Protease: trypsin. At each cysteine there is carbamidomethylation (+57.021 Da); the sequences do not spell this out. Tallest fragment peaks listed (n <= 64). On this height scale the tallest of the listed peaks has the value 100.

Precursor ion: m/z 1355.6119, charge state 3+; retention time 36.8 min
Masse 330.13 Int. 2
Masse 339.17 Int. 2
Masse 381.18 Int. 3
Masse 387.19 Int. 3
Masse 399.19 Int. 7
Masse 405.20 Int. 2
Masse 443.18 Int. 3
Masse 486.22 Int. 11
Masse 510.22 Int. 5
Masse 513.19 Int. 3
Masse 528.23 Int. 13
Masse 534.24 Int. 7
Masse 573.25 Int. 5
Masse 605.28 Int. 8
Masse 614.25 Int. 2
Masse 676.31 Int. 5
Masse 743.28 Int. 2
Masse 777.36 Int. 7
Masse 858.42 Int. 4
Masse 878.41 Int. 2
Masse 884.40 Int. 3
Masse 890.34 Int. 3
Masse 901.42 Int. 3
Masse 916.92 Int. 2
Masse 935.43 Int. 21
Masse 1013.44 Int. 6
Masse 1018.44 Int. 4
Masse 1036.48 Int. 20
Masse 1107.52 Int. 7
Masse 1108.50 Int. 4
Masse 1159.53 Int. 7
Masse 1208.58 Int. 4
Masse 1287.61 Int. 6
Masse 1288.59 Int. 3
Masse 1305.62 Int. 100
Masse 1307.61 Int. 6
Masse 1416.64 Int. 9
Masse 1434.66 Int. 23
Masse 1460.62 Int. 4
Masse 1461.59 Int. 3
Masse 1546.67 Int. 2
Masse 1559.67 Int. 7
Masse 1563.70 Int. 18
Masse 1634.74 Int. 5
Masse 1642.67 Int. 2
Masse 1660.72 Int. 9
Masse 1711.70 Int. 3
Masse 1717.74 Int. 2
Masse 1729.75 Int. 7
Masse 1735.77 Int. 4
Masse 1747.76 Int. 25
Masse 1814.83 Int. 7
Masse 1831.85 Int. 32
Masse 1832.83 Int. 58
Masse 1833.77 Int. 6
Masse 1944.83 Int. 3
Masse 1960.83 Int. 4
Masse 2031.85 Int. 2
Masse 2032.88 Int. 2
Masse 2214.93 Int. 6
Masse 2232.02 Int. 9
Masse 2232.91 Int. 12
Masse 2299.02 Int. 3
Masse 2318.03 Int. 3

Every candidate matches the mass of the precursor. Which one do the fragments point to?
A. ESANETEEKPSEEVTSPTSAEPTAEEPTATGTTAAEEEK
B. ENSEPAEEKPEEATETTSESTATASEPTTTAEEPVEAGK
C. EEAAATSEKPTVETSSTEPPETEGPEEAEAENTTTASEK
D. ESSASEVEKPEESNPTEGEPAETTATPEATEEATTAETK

Answer: A (ESANETEEKPSEEVTSPTSAEPTAEEPTATGTTAAEEEK).

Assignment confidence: highly likely
Peaks accounted for:
internal AEE 330.13
y3-18 387.19
internal AEPT 399.19
y3 405.20
internal PSEE 443.18
internal PTSAE 486.22
y10-17(2+) 510.22
b5-18 513.19
internal PTAEE 528.23
y4 534.24
y5 605.28
b6-18 614.25
y6 676.31
b7-18 743.28
y7 777.36
y8 878.41
b8 890.34
y18(2+) 916.92
y9 935.43
b9 1018.44
y10 1036.48
y11 1107.52
y23(2+) 1159.53
y12 1208.58
y13-18 1287.61
y13-17 1288.59
y13 1305.62
y14-18 1416.64
y14 1434.66
b13 1460.62
y15-17 1546.67
b14 1559.67
y15 1563.70
y16 1634.74
b15 1660.72
b16-18 1729.75
y17 1735.77
b16 1747.76
y18-18 1814.83
y18 1832.83
y19-17 1944.83
b19 2032.88
b21-18 2214.93
y23 2318.03